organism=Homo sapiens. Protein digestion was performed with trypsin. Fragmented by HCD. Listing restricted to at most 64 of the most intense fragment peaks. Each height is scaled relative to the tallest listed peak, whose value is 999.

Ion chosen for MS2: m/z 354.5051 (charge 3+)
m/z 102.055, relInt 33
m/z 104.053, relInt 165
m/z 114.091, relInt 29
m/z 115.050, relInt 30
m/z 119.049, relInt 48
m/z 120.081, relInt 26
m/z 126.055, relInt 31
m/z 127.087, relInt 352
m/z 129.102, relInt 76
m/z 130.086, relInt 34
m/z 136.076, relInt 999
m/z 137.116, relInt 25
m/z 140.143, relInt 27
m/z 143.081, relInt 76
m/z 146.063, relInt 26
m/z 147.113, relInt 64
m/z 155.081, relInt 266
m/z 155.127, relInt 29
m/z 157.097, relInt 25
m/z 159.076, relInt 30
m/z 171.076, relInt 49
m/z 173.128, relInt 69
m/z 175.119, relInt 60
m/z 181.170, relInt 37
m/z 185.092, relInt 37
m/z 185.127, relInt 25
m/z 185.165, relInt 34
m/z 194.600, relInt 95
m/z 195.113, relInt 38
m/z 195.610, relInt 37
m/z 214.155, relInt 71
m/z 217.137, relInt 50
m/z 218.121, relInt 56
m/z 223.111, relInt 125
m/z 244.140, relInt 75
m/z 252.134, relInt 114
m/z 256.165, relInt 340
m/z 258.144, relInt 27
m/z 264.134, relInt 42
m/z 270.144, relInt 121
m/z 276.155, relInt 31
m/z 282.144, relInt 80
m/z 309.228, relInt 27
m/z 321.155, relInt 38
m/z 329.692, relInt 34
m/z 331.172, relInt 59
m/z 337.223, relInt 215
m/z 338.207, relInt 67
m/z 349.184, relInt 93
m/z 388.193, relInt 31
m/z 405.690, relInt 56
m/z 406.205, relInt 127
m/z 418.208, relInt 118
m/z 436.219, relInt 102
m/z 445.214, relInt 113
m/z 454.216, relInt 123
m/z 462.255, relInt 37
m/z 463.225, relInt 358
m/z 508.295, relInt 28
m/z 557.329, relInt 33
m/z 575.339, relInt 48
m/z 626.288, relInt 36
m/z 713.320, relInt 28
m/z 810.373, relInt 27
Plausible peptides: {"GPPPSYGGSSR": "high"}
Calculated mass: 1060.4938 Da
Precursor error: -0.3 ppm
Precursor neutral mass: 1060.493 Da
Order taken from the database: G1-P2
Peaks accounted for: 115.050 (int GG), 127.087 (a(2)), 136.076 (Y immonium), 155.081 (b(2)), 157.097 (int PS-CO), 175.119 (y(1)), 185.092 (int PS), 194.600 (y(4)-H2O 2+), 195.113 (int PP), 223.111 (y(5)-H2O 2+), 244.140 (y(2)-H2O), 252.134 (b(3)), 264.134 (int PPS-H2O), 282.144 (int PPS), 331.172 (b(4)-H2O), 349.184 (b(4)), 388.193 (y(4)-H2O), 405.690 (y(8) 2+), 406.205 (y(4)), 418.208 (b(5)-H2O), 436.219 (b(5)), 445.214 (y(5)-H2O), 454.216 (y(9) 2+), 463.225 (y(5)), 626.288 (y(6)), 713.320 (b(8)), 810.373 (y(8))